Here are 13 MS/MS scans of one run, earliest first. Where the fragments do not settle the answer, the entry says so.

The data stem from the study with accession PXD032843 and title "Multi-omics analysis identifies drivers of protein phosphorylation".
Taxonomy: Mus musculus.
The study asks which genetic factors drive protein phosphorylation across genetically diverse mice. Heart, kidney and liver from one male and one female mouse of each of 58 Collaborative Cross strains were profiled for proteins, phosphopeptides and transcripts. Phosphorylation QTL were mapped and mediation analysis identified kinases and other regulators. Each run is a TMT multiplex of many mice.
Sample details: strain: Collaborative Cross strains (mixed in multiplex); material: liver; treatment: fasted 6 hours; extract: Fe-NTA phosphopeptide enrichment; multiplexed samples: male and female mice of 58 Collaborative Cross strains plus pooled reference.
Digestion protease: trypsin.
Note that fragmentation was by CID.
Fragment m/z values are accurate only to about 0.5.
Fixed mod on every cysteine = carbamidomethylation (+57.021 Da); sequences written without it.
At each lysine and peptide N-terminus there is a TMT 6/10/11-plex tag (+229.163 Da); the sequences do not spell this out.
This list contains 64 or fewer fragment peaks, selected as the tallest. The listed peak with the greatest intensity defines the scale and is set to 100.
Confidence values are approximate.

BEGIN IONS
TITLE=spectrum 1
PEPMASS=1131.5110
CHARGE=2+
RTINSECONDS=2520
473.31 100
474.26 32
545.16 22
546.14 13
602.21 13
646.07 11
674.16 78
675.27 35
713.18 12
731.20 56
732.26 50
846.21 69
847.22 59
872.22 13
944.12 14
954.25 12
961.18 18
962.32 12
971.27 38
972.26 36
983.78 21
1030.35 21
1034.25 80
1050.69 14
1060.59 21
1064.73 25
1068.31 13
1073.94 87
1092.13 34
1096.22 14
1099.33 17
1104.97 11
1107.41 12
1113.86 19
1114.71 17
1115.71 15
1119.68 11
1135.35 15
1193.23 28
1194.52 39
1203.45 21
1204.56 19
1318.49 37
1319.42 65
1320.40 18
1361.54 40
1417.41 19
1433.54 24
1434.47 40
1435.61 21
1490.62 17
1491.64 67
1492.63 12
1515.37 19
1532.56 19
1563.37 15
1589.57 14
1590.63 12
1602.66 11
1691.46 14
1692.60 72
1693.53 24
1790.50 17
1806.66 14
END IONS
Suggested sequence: EGEEPTVYS[Phospho]DDEEPK, probability 98%
Precursor mass error: +2.0 ppm | Share of listed intensity explained: 42% | Bond coverage: 10 of 14
Annotated peaks: 473.31 is y2; 474.26 is y2 isotope; 545.16 is b3; 602.21 is y3; 646.07 is a4 or y8++; 674.16 is b4; 675.27 is b4 isotope; 713.18 is y4-H2O; 731.20 is y4; 846.21 is y5; 872.22 is b6; 961.18 is y6; 962.32 is y6 isotope; 971.27 is b7; 1030.35 is y7-H3PO4; 1193.23 is y8-H3PO4; 1203.45 is b9-H3PO4; 1204.56 is b9-H3PO4 isotope; 1318.49 is b10-H3PO4; 1433.54 is b11-H3PO4; 1490.62 is y11-H3PO4; 1491.64 is y10; 1492.63 is y10 isotope; 1691.46 is b13-H3PO4

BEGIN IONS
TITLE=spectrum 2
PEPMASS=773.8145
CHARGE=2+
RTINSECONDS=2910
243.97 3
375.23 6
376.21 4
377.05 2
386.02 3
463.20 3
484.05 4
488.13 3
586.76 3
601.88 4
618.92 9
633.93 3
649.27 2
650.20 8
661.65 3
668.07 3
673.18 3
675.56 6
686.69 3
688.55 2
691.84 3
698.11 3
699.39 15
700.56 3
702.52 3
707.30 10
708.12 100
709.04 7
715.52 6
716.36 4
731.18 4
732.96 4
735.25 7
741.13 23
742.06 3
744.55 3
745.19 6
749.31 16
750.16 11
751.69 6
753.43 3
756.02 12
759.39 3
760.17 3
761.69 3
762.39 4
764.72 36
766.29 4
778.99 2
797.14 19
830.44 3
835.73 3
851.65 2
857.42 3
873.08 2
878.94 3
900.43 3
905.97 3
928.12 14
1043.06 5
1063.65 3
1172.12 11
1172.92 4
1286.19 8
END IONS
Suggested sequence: SS[Phospho]PSEMDENEL, probability 85% / S[Phospho]SPSEMDENEL, probability 10%
Precursor mass error: +2.3 ppm | Share of listed intensity explained: 30% | Bond coverage: 7 of 10
Annotated peaks for the first candidate: 386.02 is b2-H3PO4; 484.05 is b2; 618.92 is y5; 650.20 is b4-H2O; 668.07 is b4; 699.39 is b5-H3PO4; 700.56 is b5-H3PO4 isotope; 764.72 is precursor-H2O++; 778.99 is b5-H2O; 797.14 is b5; 928.12 is b6; 1043.06 is b7; 1172.12 is b8; 1286.19 is b9

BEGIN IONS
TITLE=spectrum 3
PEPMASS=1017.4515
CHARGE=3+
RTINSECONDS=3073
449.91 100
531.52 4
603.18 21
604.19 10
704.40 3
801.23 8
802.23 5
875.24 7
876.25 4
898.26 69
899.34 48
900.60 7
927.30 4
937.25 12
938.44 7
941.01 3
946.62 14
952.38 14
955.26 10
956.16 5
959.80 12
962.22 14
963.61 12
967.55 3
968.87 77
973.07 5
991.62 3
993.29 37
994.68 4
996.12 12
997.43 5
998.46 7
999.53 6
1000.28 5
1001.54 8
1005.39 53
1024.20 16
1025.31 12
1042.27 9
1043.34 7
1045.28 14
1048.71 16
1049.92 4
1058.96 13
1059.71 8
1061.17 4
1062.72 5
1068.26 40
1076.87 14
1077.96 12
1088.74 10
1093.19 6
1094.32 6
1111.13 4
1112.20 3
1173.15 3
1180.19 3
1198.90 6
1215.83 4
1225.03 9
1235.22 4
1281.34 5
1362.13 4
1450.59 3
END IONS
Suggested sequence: SS[Phospho]PSSSLSPGSGGTDSDSSYPPTPTTER, probability 45% / SSPSS[Phospho]SLSPGSGGTDSDSSYPPTPTTER, probability 15% / SSPS[Phospho]SSLSPGSGGTDSDSSYPPTPTTER, probability 10% / S[Phospho]SPSSSLSPGSGGTDSDSSYPPTPTTER, probability 5%
Annotated peaks for the first candidate: 449.91 is y8++; 603.18 is y5; 604.19 is y5 isotope; 704.40 is y6; 801.23 is y7; 802.23 is y7 isotope; 898.26 is y8; 899.34 is y8 isotope; 937.25 is b7-H2O; 938.44 is b7-H2O isotope; 946.62 is b19-H3PO4++; 952.38 is b18++; 955.26 is b7; 956.16 is b7 isotope; 1005.39 is y20++; 1024.20 is b8-H2O; 1025.31 is b8-H2O isotope; 1042.27 is b8; 1048.71 is y21++; 1076.87 is b20++ or b21-H3PO4++

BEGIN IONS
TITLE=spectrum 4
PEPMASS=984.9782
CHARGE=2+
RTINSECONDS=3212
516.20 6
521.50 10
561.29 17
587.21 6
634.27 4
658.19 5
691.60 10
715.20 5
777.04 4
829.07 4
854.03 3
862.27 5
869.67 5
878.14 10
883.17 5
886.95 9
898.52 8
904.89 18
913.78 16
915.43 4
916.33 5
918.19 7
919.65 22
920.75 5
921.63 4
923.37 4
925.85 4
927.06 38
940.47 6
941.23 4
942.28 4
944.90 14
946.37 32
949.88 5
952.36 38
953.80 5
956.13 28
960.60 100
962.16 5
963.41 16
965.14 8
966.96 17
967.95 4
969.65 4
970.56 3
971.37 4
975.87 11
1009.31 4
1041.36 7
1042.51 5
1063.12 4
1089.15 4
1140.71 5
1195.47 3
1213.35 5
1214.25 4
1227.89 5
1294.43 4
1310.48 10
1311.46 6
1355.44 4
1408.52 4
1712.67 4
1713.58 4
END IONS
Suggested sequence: TGQAAGFS[Phospho]YTDANK, probability 90%
Precursor mass error: +1.2 ppm | Share of listed intensity explained: 17% | Bond coverage: 6 of 13 | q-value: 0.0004
Annotated peaks: 516.20 is b3; 561.29 is y3; 587.21 is b4; 691.60 is y10++; 715.20 is b6; 862.27 is b7; 923.37 is y6-NH3; 940.47 is y6; 975.87 is precursor-H2O++; 1009.31 is y7-H3PO4; 1195.47 is b10-H3PO4; 1213.35 is y9-H3PO4; 1214.25 is y9-H3PO4 isotope; 1294.43 is y9-NH3; 1310.48 is b11-H3PO4; 1355.44 is y11-H3PO4; 1408.52 is b11

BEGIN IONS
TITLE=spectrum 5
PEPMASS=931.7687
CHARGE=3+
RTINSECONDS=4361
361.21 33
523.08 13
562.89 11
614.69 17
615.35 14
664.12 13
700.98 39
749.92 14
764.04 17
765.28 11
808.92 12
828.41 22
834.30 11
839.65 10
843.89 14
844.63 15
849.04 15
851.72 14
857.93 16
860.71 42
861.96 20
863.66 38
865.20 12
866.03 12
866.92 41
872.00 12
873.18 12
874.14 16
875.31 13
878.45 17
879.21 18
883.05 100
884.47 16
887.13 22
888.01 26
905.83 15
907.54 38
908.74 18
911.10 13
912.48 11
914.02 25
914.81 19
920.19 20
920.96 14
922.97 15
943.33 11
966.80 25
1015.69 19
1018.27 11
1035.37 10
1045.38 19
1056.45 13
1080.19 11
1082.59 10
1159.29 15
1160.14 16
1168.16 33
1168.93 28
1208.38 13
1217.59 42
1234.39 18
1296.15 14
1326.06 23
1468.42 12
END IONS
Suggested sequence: SKS[Phospho]TVTLAGDSEAEDCAGDWR, probability 40% / SKSTVT[Phospho]LAGDSEAEDCAGDWR, probability 30% / SKST[Phospho]VTLAGDSEAEDCAGDWR, probability 20% / S[Phospho]KSTVTLAGDSEAEDCAGDWR, probability 5%
Annotated peaks for the first candidate: 361.21 is y2; 523.08 is b6-H3PO4++; 664.12 is b8++; 700.98 is b10-H3PO4++; 749.92 is b10++; 808.92 is b12-H3PO4++; 844.63 is b13-H3PO4++ or b4-H3PO4; 849.04 is b12-H2O++; 857.93 is b12++; 879.21 is y7; 884.47 is b13-H2O++; 966.80 is b15-H3PO4++; 1015.69 is b15++; 1168.16 is b19-H3PO4++; 1208.38 is y10

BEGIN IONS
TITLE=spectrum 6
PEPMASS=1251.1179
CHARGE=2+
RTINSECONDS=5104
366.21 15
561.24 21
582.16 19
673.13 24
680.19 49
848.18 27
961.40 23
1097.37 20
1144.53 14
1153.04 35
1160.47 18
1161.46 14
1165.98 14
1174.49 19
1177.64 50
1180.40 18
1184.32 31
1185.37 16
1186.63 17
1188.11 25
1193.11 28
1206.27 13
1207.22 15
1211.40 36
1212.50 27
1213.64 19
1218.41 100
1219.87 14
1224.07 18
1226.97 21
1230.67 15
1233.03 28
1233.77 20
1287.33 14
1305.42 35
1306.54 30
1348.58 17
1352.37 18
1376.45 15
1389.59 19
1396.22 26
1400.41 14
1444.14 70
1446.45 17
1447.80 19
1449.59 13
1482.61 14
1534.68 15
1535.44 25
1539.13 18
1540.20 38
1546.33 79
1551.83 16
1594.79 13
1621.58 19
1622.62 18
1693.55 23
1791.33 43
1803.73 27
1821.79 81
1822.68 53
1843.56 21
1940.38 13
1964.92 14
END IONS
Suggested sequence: S[Phospho]PADSLSSAAGASELSAEGAGK, probability 85%
Precursor mass error: +4.5 ppm | Share of listed intensity explained: 31% | Bond coverage: 10 of 21 | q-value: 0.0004
Annotated peaks: 561.24 is y4; 582.16 is b4-H3PO4; 680.19 is b4; 848.18 is y7; 961.40 is y8; 1097.37 is a9; 1160.47 is y10-NH3; 1161.46 is y10-NH3 isotope; 1177.64 is y10; 1305.42 is y12; 1376.45 is y13; 1447.80 is y14; 1534.68 is y15; 1621.58 is y16; 1622.62 is y16 isotope; 1803.73 is y18-H2O; 1821.79 is y18; 1822.68 is y18 isotope

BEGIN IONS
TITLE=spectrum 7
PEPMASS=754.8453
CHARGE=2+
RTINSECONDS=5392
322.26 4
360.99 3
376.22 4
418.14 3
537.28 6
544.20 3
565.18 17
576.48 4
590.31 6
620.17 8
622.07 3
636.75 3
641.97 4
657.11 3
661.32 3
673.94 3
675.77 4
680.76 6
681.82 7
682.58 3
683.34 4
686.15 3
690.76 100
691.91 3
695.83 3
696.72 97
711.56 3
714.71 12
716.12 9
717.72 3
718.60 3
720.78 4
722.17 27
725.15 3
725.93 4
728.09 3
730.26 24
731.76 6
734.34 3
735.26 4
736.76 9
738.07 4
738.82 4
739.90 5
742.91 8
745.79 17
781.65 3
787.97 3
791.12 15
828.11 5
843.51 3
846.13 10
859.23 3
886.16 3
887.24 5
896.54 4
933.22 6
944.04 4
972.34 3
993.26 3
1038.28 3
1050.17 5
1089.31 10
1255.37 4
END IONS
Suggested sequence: MGFPEAASS[Phospho]FR, probability 60% / MGFPEAAS[Phospho]SFR, probability 35%
Annotated peaks for the first candidate: 360.99 is b1; 418.14 is b2; 565.18 is b3; 620.17 is y6-H3PO4; 745.79 is precursor-H2O++; 791.12 is b5; 846.13 is y8-H3PO4; 933.22 is b7; 944.04 is y8; 993.26 is y9-H3PO4; 1050.17 is y10-H3PO4; 1089.31 is b9-H3PO4

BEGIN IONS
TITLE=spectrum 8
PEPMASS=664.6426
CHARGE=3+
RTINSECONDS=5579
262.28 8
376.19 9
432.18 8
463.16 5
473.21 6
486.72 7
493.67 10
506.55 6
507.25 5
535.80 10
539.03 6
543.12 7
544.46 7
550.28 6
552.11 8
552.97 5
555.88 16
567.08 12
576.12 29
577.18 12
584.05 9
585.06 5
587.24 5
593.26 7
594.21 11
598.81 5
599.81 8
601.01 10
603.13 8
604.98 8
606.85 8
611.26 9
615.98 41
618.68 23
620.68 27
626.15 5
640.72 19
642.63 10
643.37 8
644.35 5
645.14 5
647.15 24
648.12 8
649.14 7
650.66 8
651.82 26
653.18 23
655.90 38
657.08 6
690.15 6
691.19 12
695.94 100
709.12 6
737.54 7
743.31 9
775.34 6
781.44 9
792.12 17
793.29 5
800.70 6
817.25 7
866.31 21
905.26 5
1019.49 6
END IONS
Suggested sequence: EAISMS[Phospho]CITNGSGISR, probability 50% / EAIS[Phospho]MSCITNGSGISR, probability 35% / EAISMSCIT[Phospho]NGSGISR, probability 5%
Annotated peaks for the first candidate: 262.28 is y2; 432.18 is y4; 576.12 is y6; 577.18 is y6 isotope; 603.13 is b9-H3PO4++; 615.98 is y11++; 651.82 is b9++; 737.54 is b11++; 743.31 is b5-H2O; 866.31 is b14++

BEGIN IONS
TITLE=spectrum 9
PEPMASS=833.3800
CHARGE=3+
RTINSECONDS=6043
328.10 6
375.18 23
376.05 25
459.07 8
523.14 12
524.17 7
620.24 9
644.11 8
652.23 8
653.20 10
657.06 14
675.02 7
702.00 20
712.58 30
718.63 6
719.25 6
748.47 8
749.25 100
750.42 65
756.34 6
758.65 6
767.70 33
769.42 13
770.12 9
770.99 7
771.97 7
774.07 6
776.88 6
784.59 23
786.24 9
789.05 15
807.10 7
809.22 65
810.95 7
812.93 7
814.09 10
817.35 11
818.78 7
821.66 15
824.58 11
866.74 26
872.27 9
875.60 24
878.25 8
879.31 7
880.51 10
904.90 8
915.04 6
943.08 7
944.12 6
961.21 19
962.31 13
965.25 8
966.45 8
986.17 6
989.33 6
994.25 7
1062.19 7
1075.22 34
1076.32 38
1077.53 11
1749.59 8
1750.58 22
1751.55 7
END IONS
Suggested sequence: SQS[Phospho]TTFNPDDMSEPEFK, probability 45% / S[Phospho]QSTTFNPDDMSEPEFK, probability 30% / SQST[Phospho]TFNPDDMSEPEFK, probability 20% / SQSTT[Phospho]FNPDDMSEPEFK, probability 5%
Annotated peaks for the first candidate: 375.18 is y4++; 376.05 is y1; 523.14 is y2; 644.11 is b9++; 652.23 is y3; 653.20 is b10-H3PO4++; 702.00 is b10++; 712.58 is y10++; 718.63 is b11-H3PO4++; 749.25 is y4; 767.70 is b11++; 769.42 is y11++; 786.24 is a5; 814.09 is b5; 866.74 is b13-H2O++ or b13-NH3++; 875.60 is b13++; 878.25 is y5; 961.21 is b6; 962.31 is b6 isotope; 965.25 is y6; 1062.19 is b16++; 1075.22 is b7; 1749.59 is b13

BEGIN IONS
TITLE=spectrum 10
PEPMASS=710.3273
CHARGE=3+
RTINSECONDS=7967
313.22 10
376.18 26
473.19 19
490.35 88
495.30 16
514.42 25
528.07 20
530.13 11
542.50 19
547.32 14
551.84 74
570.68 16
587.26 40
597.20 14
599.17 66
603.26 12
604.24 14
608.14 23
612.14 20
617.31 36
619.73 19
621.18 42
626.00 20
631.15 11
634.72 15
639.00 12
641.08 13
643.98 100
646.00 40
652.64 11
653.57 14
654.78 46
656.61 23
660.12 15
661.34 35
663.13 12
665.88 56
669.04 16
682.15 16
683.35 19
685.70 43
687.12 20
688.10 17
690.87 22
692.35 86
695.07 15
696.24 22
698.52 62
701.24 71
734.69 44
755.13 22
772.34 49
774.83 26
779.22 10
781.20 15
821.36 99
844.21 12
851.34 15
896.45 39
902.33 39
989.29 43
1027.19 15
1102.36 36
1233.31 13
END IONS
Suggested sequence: FSGGY[Phospho]PALMDCMNK, probability 65% / FS[Phospho]GGYPALMDCMNK, probability 30%
Annotated peaks for the first candidate: 376.18 is y1; 473.19 is y2-NH3; 490.35 is y2; 495.30 is b7++; 514.42 is y6++; 551.84 is b8++; 570.68 is y7++; 603.26 is y3-H2O; 604.24 is y3-NH3; 608.14 is b9-H2O++; 617.31 is b9++; 621.18 is y3; 654.78 is y9++; 665.88 is b10-H2O++; 755.13 is b11++; 781.20 is y4; 821.36 is b5; 896.45 is y5; 989.29 is b7; 1027.19 is y6; 1102.36 is b8; 1233.31 is b9

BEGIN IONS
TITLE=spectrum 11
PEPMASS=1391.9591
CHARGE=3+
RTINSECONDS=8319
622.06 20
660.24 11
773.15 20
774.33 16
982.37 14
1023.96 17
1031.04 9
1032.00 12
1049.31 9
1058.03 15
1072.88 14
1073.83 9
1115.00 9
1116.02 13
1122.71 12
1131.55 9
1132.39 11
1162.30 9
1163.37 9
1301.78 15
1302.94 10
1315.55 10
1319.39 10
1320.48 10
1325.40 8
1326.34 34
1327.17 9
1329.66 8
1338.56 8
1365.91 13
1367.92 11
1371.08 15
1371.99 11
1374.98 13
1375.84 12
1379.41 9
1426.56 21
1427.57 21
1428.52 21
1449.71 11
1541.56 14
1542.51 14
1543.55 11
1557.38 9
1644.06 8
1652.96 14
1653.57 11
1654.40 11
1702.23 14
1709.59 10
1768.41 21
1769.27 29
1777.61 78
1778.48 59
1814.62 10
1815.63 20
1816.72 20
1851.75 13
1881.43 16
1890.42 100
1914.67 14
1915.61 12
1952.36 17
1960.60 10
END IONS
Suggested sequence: S[Phospho]PQPPVEEEDEHFDDTVVCLDTYNCDLHFK, probability 98%
Precursor mass error: +3.1 ppm | Share of listed intensity explained: 34% | Bond coverage: 12 of 29 | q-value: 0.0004
Annotated peaks: 622.06 is b3; 660.24 is y3; 773.15 is y4; 1031.04 is b15++; 1115.00 is y16++; 1162.30 is y7; 1319.39 is b10-H3PO4; 1320.48 is b10-H3PO4 isotope; 1325.40 is y8; 1379.41 is y20++; 1426.56 is y9; 1541.56 is y10; 1542.51 is y10 isotope; 1644.06 is b25++; 1777.61 is b28-H3PO4++; 1814.62 is y12; 1890.42 is b29-H2O++

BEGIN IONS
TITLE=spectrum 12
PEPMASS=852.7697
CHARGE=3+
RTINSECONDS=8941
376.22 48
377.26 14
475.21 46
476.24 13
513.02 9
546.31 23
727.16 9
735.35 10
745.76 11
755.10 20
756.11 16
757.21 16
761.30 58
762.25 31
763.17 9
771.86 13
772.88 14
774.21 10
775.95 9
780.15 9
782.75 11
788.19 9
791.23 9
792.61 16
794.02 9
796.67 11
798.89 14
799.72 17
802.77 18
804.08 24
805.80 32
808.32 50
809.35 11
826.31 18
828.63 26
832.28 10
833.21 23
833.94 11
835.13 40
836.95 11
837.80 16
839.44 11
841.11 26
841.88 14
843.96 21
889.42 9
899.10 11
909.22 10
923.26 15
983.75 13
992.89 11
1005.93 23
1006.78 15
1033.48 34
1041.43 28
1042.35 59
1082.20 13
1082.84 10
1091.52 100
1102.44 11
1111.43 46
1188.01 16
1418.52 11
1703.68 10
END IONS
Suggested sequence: VTFALPDDEAEDTS[Phospho]PLAVK, probability 70% / VTFALPDDEAEDT[Phospho]SPLAVK, probability 30%
Annotated peaks for the first candidate: 376.22 is y1; 377.26 is y1 isotope; 475.21 is y2; 476.24 is y2 isotope; 546.31 is y3; 735.35 is y11++; 761.30 is b5; 762.25 is b5 isotope; 792.61 is y12++; 808.32 is b13-H2O++; 923.26 is y6; 992.89 is b17-H3PO4++; 1005.93 is b16++; 1041.43 is b17++ or y8-H3PO4; 1042.35 is b18-H3PO4++; 1082.20 is b18-H2O++

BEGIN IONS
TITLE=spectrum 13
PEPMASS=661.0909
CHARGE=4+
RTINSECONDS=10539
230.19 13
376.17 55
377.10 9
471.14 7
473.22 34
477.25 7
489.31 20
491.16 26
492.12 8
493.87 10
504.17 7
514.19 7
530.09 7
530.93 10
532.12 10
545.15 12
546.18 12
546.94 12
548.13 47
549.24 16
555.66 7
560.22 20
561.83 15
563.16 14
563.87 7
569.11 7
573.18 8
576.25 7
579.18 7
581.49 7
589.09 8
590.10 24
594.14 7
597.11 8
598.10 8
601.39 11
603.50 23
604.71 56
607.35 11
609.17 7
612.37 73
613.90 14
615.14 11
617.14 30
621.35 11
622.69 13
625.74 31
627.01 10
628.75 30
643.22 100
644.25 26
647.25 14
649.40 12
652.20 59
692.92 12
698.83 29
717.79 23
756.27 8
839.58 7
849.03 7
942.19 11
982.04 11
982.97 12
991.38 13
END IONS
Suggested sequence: SSSS[Phospho]PELQTLQDILGDLGDK, probability 40% / SS[Phospho]SSPELQTLQDILGDLGDK, probability 20% / SSS[Phospho]SPELQTLQDILGDLGDK, probability 15% / S[Phospho]SSSPELQTLQDILGDLGDK, probability 10%
Annotated peaks for the first candidate: 376.17 is y1; 377.10 is y1 isotope; 473.22 is b3-H2O or y2-H2O; 491.16 is y2 or b3; 548.13 is y3; 549.24 is y3 isotope; 560.22 is b4-H3PO4; 621.35 is b10-H3PO4++; 652.20 is y10++; 942.19 is b16-H3PO4++; 982.04 is b16-H2O++; 991.38 is b16++